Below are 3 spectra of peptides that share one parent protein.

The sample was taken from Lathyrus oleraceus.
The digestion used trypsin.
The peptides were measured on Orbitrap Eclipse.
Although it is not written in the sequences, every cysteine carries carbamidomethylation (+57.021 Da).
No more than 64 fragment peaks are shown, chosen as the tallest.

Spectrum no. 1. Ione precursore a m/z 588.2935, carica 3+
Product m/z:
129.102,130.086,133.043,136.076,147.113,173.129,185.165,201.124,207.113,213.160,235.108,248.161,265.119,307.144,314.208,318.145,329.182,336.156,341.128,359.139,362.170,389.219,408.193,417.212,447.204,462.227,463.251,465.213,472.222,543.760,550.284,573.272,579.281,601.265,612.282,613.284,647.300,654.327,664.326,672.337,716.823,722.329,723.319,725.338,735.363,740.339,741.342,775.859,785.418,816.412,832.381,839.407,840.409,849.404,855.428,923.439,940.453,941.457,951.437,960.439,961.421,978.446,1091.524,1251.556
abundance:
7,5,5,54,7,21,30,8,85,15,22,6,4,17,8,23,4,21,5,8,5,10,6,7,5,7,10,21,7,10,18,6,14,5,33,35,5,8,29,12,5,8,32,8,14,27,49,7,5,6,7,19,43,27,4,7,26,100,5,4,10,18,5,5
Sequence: IVTPTCIENANSSQTK (prob. 99%)
Annotation: {"129.10": "y1-H2O+", "130.09": "y1-NH3+", "133.04": "imm. C(cam)", "147.11": "y1+", "185.17": "a2+", "213.16": "b2+", "248.16": "y2+", "314.21": "b3+", "341.13": "int. PTC-H2O", "359.14": "int. PTC", "463.25": "y4+", "472.22": "int. PTCI", "550.28": "y5+", "601.27": "int. PTCIE", "647.30": "y6-NH3+", "654.33": "b6-H2O+", "664.33": "y6+", "672.34": "b6+", "716.82": "y13-NH3++", "725.34": "y13++", "735.36": "y7+", "775.86": "y14++", "785.42": "b7+", "832.38": "y8-NH3+", "849.40": "y8+", "960.44": "y9-H2O+", "961.42": "y9-NH3+", "978.45": "y9+", "1091.52": "y10+", "1251.56": "y11+"}
Apparently also in the isolation window: AYTVQFGTCK, charge 2, m/z 587.78; its peaks: b2+ 235.11, y2+ 307.14, b3+ 336.16, y3+ 408.19, y4+ 465.21, y5+ 612.28, y6+ 740.34, y7+ 839.41, y8+ 940.45

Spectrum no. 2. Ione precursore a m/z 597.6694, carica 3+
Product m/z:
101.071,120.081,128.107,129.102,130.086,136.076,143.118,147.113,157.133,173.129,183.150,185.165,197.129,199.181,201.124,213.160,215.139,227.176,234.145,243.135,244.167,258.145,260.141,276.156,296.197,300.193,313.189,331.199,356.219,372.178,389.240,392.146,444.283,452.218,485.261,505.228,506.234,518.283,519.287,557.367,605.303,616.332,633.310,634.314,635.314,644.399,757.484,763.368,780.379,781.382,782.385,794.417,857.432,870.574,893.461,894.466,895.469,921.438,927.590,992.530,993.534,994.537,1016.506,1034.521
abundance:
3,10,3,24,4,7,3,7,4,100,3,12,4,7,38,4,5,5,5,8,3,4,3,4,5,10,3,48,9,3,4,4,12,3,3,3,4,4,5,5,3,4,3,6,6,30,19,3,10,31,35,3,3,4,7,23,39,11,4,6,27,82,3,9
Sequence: IKATSDM[+15.9949]TGLLSILPSK (prob. 99%)
Annotation: {"129.10": "y1-H2O+", "130.09": "y1-NH3+", "147.11": "y1+", "234.15": "y2+", "296.20": "b3-NH3+", "313.19": "y3-H2O+", "331.20": "y3+", "444.28": "y4+", "452.22": "b9-H2O++", "557.37": "y5+", "616.33": "b6+", "644.40": "y6+", "757.48": "y7+", "763.37": "b7+", "870.57": "y8+", "921.44": "b9+", "927.59": "y9+", "1016.51": "b10-H2O+", "1034.52": "b10+"}

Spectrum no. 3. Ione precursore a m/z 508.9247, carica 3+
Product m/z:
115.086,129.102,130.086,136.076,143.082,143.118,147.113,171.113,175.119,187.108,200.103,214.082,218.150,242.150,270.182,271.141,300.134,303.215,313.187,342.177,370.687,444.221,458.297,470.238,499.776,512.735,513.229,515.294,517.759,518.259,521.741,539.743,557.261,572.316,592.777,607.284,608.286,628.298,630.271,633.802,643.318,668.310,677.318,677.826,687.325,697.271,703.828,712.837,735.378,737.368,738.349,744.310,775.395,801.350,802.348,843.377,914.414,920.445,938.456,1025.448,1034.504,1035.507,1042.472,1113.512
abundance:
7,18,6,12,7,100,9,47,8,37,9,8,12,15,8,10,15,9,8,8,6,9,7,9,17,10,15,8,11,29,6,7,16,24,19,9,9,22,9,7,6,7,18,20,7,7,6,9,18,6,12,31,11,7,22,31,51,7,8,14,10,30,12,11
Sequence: AVVAAAQAVNCHDAK (prob. 99%)
Annotation: {"115.09": "int. AA-CO", "129.10": "y1-H2O+", "130.09": "y1-NH3+", "143.08": "int. AA", "143.12": "a2+", "147.11": "y1+", "171.11": "b2+", "200.10": "int. AQ", "218.15": "y2+", "242.15": "int. VAA", "270.18": "b3+", "271.14": "int. AAQ", "313.19": "int. VAAA", "342.18": "int. AAAQ", "470.24": "y4+", "512.74": "y9-H2O++", "513.23": "y9-NH3++", "521.74": "y9++", "557.26": "y10++", "592.78": "y11++", "628.30": "y12++", "630.27": "y5+", "677.83": "y13++", "744.31": "y6+", "843.38": "y7+", "914.41": "y8+", "1025.45": "y9-NH3+", "1042.47": "y9+", "1113.51": "y10+"}

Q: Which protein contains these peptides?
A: Polyamine N-acetyltransferase 1 (KIW84_072501, A0A9D4VMG0, Pisum sativum).

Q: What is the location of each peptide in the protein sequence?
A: IKATSDMTGLLSILPSK (355-371), IVTPTCIENANSSQTK (600-615), AVVAAAQAVNCHDAK (642-656).

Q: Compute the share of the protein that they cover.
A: They cover 48 of 941 residues (5%).